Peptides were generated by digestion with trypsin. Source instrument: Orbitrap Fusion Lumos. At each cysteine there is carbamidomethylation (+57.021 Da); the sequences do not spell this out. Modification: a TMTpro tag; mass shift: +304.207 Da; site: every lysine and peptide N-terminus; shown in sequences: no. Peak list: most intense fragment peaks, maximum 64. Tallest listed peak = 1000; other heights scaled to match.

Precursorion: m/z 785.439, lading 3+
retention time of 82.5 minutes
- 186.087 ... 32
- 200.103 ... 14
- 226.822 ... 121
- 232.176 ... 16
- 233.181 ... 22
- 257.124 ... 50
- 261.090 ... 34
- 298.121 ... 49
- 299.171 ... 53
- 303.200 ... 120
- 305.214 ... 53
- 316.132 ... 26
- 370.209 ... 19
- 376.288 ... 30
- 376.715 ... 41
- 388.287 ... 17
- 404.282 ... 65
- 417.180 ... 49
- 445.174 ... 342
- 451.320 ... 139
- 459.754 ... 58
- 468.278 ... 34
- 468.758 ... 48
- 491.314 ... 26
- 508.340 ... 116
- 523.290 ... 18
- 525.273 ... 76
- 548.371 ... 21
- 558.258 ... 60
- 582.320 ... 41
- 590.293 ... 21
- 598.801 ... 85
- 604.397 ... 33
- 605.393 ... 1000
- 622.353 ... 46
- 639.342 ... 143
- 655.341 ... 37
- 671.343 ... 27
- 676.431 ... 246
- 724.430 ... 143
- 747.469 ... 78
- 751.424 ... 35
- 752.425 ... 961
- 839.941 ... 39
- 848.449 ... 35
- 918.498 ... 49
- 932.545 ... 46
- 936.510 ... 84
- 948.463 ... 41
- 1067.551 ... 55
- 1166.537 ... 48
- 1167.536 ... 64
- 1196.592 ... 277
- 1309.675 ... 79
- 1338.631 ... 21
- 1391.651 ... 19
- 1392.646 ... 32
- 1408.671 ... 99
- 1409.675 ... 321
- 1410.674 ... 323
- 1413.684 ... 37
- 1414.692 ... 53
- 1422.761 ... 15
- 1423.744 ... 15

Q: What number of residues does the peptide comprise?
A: A total of 17 residues.

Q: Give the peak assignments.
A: 451.32 = y(1)+ | 508.34 = y(2)+ | 605.39 = y(3)+ | 303.20 = y(3)++ | 676.43 = y(4)+ | 747.47 = y(5)+ | 932.55 = y(7)+ | 468.28 = b(1)+ | 582.32 = b(2)+ | 639.34 = b(3)+ | 752.43 = b(4)+ | 936.51 = b(6)+ | 1067.55 = b(7)+ | 1196.59 = b(8)+ | 1309.68 = b(9)+ | 1422.76 = b(10)+ | 491.31 = y(2)-NH3+ | 918.50 = b(6)-H2O+ | 724.43 = a(4)+ | 186.09 = int GQ | 200.10 = int QA | 257.12 = int GQA | 261.09 = int ME | 298.12 = int PSM-H2O | 299.17 = int LGQ | 316.13 = int PSM | 370.21 = int LGQA | 445.17 = int PSME | 558.26 = int PSMEI | 671.34 = int PSMEIL | 305.21 = whole tag

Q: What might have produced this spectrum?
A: YNGLPSMEILGQAAPGK, probability 0.99
Looks chimeric with: VSMPEITAMMR, charge 2, m/z 785.41; its peaks: 622.35 = b(3)+ | 848.45 = b(5)+ | 948.46 = y(8)+ | 1166.54 = y(10)+